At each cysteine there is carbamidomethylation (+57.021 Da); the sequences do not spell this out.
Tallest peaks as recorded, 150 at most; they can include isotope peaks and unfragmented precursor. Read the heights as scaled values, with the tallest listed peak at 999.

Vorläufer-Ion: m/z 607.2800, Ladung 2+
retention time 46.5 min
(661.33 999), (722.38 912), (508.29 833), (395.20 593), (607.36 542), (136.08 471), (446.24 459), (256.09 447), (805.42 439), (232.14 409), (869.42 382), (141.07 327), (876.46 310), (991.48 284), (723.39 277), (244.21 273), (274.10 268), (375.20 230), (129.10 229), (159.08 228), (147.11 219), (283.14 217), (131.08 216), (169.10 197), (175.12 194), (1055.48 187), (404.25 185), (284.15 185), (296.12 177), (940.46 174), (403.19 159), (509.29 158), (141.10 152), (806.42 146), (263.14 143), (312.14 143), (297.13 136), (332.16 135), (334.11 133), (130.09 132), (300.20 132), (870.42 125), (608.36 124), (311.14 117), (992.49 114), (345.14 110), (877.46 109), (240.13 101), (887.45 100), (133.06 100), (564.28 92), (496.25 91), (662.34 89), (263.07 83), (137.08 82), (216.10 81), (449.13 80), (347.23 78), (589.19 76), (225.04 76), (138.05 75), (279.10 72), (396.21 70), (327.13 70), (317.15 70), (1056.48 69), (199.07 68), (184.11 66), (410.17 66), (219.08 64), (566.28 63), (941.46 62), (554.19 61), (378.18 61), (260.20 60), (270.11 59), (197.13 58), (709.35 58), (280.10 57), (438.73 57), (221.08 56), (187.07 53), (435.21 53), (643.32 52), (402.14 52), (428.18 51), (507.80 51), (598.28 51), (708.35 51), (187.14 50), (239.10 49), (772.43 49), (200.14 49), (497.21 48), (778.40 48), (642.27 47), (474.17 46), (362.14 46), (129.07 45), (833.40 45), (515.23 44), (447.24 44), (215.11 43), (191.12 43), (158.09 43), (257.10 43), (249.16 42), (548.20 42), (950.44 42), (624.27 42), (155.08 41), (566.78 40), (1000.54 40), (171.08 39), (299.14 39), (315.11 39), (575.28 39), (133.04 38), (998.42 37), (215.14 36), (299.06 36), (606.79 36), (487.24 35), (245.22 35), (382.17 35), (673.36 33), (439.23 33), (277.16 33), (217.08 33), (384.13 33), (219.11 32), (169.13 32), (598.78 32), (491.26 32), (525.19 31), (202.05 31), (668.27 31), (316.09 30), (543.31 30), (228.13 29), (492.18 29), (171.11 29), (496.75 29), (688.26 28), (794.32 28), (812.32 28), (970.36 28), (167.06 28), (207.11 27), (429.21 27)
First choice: GTDAM[Oxidation]DVLYGR
Assignment confidence: 0.99
Modified residues: oxidation on M5
Monoisotopic mass: 1212.5445 Da
Mass error: +0.8 ppm
Share of listed intensity explained: 52%
Protein: Dynamin-1-like protein, putative (EHI_013180, C4LX84)
Position in protein: 211-221
Protein's organism: Entamoeba histolytica
Residues whose order the peaks leave open: G1-T2, D6-V7
Ions assigned: 175.12 -> y1, 232.14 -> y2, 395.20 -> y3, 508.29 -> y4, 722.38 -> y6, 869.42 -> y7, 435.21 -> y7 2+, 940.46 -> y8, 1055.48 -> y9, 159.08 -> b2, 274.10 -> b3, 345.14 -> b4, 492.18 -> b5, 158.09 -> y1-NH3, 215.11 -> y2-NH3, 378.18 -> y3-NH3, 491.26 -> y4-NH3, 805.42 -> y7-CH4SO, 876.46 -> y8-CH4SO, 991.48 -> y9-CH4SO, 141.07 -> b2-H2O, 256.09 -> b3-H2O, 327.13 -> b4-H2O, 428.18 -> b5-CH4SO, 474.17 -> b5-H2O, 589.19 -> b6-H2O, 642.27 -> b7-CH4SO, 688.26 -> b7-H2O, 131.08 -> a2, 317.15 -> a4, 575.28 -> parent-CH4SO 2+, 598.28 -> parent-H2O 2+, 187.07 -> int(DA), 199.07 -> int(TD-H2O), 217.08 -> int(TD), 219.08 -> int(AM[Oxidation]), 249.16 -> int(LY-CO), 263.07 -> int(M[Oxidation]D), 277.16 -> int(LY), 334.11 -> int(DAM[Oxidation]), 362.14 -> int(M[Oxidation]DV), 449.13 -> int(DAM[Oxidation]D), 136.08 -> immonium Y, 137.08 -> immonium Y isotope, 257.10 -> b3-H2O isotope, 396.21 -> y3 isotope, 509.29 -> y4 isotope, 598.78 -> parent-H2O 2+ isotope, 723.39 -> y6 isotope, 806.42 -> y7-CH4SO isotope, 870.42 -> y7 isotope, 877.46 -> y8-CH4SO isotope, 941.46 -> y8 isotope, 992.49 -> y9-CH4SO isotope, 1056.48 -> y9 isotope

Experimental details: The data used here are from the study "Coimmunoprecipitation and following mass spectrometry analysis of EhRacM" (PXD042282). The sample originates from Entamoeba histolytica HM-1:IMSS. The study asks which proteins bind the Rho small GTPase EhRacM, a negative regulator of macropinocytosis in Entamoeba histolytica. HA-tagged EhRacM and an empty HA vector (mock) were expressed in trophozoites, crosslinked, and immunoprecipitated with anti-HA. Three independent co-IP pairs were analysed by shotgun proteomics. DSP crosslinking, anti-HA agarose immunoprecipitation, HA-peptide elution; SP3 cleanup, reduction/alkylation, on-bead trypsin digestion; nanoLC C18 reverse-phase, Orbitrap Fusion Lumos DDA with HCD; Mascot/Scaffold search. Experimental condition: strain: HM-1:IMSS; material: trophozoites; genotype: HA-EhRacM overexpression; treatment: DSP crosslinking; medium: BIS medium; extract: anti-HA co-immunoprecipitation eluate. The digest was prepared with trypsin. The peptides were measured on Orbitrap Fusion Lumos.